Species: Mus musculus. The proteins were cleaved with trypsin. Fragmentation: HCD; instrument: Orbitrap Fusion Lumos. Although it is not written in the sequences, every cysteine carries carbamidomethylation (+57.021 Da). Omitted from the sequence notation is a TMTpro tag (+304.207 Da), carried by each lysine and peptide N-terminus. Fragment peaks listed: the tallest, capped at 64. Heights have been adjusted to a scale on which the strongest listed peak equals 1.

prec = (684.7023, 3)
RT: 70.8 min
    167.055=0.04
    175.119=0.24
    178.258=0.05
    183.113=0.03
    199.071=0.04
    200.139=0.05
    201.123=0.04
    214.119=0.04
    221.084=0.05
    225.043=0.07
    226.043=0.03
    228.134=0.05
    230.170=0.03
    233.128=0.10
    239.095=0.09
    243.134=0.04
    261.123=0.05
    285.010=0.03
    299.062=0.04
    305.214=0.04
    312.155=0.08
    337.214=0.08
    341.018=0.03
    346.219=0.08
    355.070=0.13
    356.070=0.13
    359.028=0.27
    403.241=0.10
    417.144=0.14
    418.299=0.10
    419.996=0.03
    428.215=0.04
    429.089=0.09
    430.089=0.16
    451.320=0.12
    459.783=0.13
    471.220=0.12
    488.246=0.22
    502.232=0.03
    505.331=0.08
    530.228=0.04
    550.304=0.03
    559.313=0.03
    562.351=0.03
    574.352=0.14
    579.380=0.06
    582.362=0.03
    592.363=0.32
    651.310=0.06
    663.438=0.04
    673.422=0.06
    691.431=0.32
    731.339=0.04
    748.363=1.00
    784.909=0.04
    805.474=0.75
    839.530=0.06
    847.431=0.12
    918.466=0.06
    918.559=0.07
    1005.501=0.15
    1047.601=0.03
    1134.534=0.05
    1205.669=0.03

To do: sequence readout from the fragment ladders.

The neutral mass calculated from the precursor m/z 684.7023 and charge 3+ is 2051.085 Da.

The y series goes from the C-terminus, and its starting value is water plus a proton (19.018):
y1 175.119: +156.101 = R
y ion 488.246: +313.127 = a gap that this step does not resolve
y ion 651.310: +163.064 = Y
y ion 748.363: +97.053 = P
y ion 847.431: +99.068 = V
y ion 918.466: +71.035 = A
y ion 1005.501: +87.035 = S
y ion 1134.534: +129.033 = E
Last y ion to MH+: 917.56 = a gap that this step does not resolve

b series, N-terminal end first, starting from the mass of a proton (1.007):
b1 418.299: +417.292 = L/I with the terminal +304.21
b2 505.331: +87.032 = S
b3 592.363: +87.032 = S
b4 691.431: +99.068 = V
b5 805.474: +114.043 = N
b6 918.559: +113.085 = L/I
b7 1047.601: +129.042 = E
b9 1205.669: +158.068 = a gap that could be A + S, or G + T

Result: LSSVNLESAVPY[313.127]R, incomplete where a mass is shown. L is written for L/I.

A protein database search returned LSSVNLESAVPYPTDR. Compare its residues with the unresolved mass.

313.127 Da is PTD, whose residues add up to 313.127.
Peptide mass: 2051.086 Da (calculated).

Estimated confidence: 99%
Matched peaks:
- y1, 175.119
- int NL-CO, 200.139
- int VN, 214.119
- int NL, 228.134
- int PY-CO, 233.128
- int LE, 243.134
- int PY, 261.123
- intact tag, 305.214
- b1, 418.299
- y4-NH3, 471.220
- y4, 488.246
- b2, 505.331
- b3-H2O, 574.352
- b3, 592.363
- y5, 651.310
- a4, 663.438
- b4-H2O, 673.422
- b4, 691.431
- y6-NH3, 731.339
- y6, 748.363
- b5, 805.474
- y7, 847.431
- y8, 918.466
- b6, 918.559
- y9, 1005.501
- b7, 1047.601
- y10, 1134.534
- b9, 1205.669